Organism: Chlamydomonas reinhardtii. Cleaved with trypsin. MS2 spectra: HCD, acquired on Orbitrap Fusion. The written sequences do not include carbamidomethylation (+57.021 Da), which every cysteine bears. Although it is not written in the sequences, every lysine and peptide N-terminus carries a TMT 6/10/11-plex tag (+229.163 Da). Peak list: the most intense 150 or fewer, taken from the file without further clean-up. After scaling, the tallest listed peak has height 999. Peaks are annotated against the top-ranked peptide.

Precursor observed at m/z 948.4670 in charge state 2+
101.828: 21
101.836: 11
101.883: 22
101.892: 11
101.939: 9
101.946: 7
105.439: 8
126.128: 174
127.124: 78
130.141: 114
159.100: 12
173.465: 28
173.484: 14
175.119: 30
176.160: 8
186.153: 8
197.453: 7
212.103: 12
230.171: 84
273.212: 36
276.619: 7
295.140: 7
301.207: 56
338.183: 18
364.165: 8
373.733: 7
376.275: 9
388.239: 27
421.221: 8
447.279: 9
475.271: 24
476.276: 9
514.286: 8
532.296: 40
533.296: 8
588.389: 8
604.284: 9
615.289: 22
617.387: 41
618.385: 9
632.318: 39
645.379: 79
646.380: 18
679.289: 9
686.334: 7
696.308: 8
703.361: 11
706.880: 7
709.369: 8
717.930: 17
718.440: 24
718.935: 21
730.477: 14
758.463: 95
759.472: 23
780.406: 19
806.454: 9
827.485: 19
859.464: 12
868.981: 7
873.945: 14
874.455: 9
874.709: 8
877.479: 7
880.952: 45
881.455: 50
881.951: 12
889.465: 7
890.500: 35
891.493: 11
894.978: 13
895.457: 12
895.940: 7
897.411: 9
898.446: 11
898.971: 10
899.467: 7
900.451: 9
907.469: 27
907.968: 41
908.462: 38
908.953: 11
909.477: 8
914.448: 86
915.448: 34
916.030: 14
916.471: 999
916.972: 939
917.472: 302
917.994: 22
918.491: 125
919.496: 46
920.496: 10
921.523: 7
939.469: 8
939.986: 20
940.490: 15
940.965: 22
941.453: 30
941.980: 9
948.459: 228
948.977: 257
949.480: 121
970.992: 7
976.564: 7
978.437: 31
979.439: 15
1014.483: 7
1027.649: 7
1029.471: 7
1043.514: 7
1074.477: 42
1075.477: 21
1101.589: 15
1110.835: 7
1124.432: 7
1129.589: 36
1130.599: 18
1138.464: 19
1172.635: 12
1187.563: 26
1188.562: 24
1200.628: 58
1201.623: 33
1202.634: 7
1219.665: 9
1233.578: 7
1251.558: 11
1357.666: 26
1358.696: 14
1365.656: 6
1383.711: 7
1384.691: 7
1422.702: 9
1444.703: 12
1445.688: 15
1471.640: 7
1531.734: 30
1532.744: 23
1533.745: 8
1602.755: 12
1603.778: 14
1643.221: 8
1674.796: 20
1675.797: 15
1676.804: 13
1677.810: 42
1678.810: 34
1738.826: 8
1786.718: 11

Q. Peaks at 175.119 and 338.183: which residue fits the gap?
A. A difference of 163.064 is observed; it matches tyrosine (Y), residue mass 163.063.

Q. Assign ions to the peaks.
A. 175.119 -> y1 +R | 338.183 -> y2 +Y | 696.308 -> y5 +PNM(+15.99) | 978.437 -> y8 +PNA | 1138.464 -> y9 +C | 1251.558 -> y10 +L | 301.207 -> b1 +A | 388.239 -> b2 +S | 475.271 -> b3 +S | 532.296 -> b4 +G | 645.379 -> b5 +L | 758.463 -> b6 +L | 918.491 -> b7 +C | 1129.589 -> b9 +PN | 1200.628 -> b10 +A | 421.221 -> y3-CH4SO | 632.318 -> y5-CH4SO | 679.289 -> y5-NH3 | 914.448 -> y8-CH4SO | 1074.477 -> y9-CH4SO | 1187.563 -> y10-CH4SO | 1357.666 -> y12-CH4SO | 1444.703 -> y13-CH4SO | 1531.734 -> y14-CH4SO | 514.286 -> b4-H2O | 273.212 -> a1 | 447.279 -> a3 | 617.387 -> a5 | 890.500 -> a7 | 1101.589 -> a9 | 1172.635 -> a10 | 916.471 -> prec-CH4SO 2+ | 939.469 -> prec-H2O 2+ | 230.171 -> whole tag | 126.128 -> tag reporter | 127.124 -> tag reporter | 130.141 -> tag reporter | 476.276 -> b3 M+1 | 533.296 -> b4 M+1 | 618.385 -> a5 M+1 | 646.380 -> b5 M+1 | 759.472 -> b6 M+1 | 915.448 -> y8-CH4SO M+1 | 916.972 -> prec-CH4SO 2+ M+1 | 917.472 -> prec-CH4SO 2+ M+2 | 919.496 -> b7 M+1 | 920.496 -> b7 M+2 | 979.439 -> y8 M+1 | 1075.477 -> y9-CH4SO M+1 | 1130.599 -> b9 M+1 | 1188.562 -> y10-CH4SO M+1 | 1201.623 -> b10 M+1 | 1202.634 -> b10 M+2 | 1532.744 -> y14-CH4SO M+1 | 1533.745 -> y14-CH4SO M+2

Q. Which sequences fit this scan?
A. ASSGLLCPNAPNM(+15.99)YR
Confidence: secure
Alternatives: nothing close